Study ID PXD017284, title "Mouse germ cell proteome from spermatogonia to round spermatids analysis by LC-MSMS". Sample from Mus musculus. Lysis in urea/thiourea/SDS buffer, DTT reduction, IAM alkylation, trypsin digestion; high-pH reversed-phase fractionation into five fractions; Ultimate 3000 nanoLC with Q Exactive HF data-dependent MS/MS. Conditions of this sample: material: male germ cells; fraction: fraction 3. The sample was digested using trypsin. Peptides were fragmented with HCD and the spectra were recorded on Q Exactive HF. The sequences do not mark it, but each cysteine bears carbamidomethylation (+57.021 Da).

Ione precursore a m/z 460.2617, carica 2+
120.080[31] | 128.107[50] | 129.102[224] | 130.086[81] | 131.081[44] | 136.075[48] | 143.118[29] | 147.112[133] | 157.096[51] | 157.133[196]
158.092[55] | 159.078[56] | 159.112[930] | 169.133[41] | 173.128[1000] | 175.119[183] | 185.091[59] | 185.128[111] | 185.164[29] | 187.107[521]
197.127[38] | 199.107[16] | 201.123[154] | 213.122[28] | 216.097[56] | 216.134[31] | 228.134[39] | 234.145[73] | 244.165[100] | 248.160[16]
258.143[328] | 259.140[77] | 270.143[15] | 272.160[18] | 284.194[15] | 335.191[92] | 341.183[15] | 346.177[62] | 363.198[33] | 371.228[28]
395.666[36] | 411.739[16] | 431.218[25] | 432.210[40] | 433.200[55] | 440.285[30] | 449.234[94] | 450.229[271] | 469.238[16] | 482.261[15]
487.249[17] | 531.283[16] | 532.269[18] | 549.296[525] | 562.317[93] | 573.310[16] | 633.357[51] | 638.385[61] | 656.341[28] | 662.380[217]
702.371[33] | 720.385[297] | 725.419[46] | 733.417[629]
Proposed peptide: SVAIVSSTR (very high, 99%)
Modifications: none | Chemical formula: C38H70N12O14 | Monoisotopic mass: 918.5134 Da | Precursor mass error: -5.0 ppm | Explained intensity: 54% | Source protein: Neuralized-like protein 4 (Neurl4, Q5NCX5) | Position in protein: 1081-1089 | Precursor neutral mass: 918.509 Da
Marked peaks:
mz,ion
157.133,internal AI-CO
158.092,y1-NH3
159.112,a2
175.119,y1
185.128,internal AI
187.107,b2
258.143,b3
259.140,y2-NH3
284.194,internal VAI
363.198,y3
371.228,b4
433.200,y4-NH3
450.229,y4
531.283,y5-H2O
532.269,y5-NH3
549.296,y5
662.380,y6
733.417,y7